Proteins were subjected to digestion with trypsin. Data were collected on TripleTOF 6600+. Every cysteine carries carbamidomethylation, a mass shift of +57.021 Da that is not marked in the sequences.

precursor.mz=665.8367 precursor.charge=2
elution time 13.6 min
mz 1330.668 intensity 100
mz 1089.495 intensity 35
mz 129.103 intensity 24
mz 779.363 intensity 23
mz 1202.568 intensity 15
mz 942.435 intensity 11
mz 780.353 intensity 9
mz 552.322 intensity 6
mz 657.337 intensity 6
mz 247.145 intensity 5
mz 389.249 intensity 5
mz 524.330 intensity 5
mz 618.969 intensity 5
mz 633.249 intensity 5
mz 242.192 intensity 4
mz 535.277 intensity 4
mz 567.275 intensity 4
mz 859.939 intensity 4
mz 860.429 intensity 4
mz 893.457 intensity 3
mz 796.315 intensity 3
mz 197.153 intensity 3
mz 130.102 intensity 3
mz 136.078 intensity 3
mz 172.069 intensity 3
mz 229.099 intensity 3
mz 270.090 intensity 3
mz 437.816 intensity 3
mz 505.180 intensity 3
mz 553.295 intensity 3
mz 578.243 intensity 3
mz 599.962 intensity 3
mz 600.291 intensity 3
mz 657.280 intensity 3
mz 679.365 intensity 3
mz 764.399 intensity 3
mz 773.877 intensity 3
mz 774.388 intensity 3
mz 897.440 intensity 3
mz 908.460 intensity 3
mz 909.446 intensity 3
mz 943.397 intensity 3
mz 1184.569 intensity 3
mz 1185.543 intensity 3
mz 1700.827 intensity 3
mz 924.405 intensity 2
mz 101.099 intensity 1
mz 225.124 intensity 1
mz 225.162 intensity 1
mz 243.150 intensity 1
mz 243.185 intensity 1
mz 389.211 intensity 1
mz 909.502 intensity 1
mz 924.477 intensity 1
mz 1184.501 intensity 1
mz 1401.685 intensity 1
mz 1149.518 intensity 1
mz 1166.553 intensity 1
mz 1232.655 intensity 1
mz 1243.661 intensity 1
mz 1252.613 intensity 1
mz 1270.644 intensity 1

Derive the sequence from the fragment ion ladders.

The 2+ precursor at m/z 665.8367 corresponds to a neutral mass of 1329.659 Da.

From the C-terminus, the y series, with water plus one proton (19.018) as its origin:
y(n) 567.275: +548.257 = a gap of unknown composition
y(n) 779.363: +212.088 = a gap that fits D + P (order open)
y(n) 942.435: +163.072 = Y
y(n) 1089.495: +147.060 = F
y(n) 1202.568: +113.073 = L/I
Between the last y ion and the whole peptide (MH+): 128.10 = K

The b ladder begins at 1.007 (a proton) and is read from the N-terminus:
b2 242.192: +241.185 = a gap that fits K + L/I (order open)
b3 389.249: +147.057 = F
b4 552.322: +163.073 = Y
b6 764.399: +212.077 = a gap that fits D + P (order open)
b7 893.457: +129.058 = E
b9 1184.569: +291.112 = a gap that fits Q + Y (order open)
Last b ion to MH+ minus water: 128.09 = K

These singly charged ions give only part of the sequence: KLFY<212.077>E<291.112>K. Mass does not tell L from I, so L stands for either.

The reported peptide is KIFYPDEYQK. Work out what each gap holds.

PD accounts for the 212.077 gap (calc. 212.080).
YQ accounts for the 291.112 gap (calc. 291.122).
Whole peptide: calculated 1329.661 Da, measured 1329.659.

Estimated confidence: 99%
Matched peaks:
m/z 129.103: y1-H2O
m/z 136.078: Imm-Y
m/z 225.162: b2-NH3
m/z 242.192: b2
m/z 389.249: b3
m/z 524.330: a4
m/z 552.322: b4
m/z 567.275: y4
m/z 657.337: prec-NH3(2+)
m/z 764.399: b6
m/z 779.363: y6
m/z 893.457: b7
m/z 924.405: y7-H2O
m/z 942.435: y7
m/z 1089.495: y8
m/z 1166.553: b9-H2O
m/z 1184.569: b9
m/z 1185.543: y9-NH3
m/z 1202.568: y9
m/z 1330.668: prec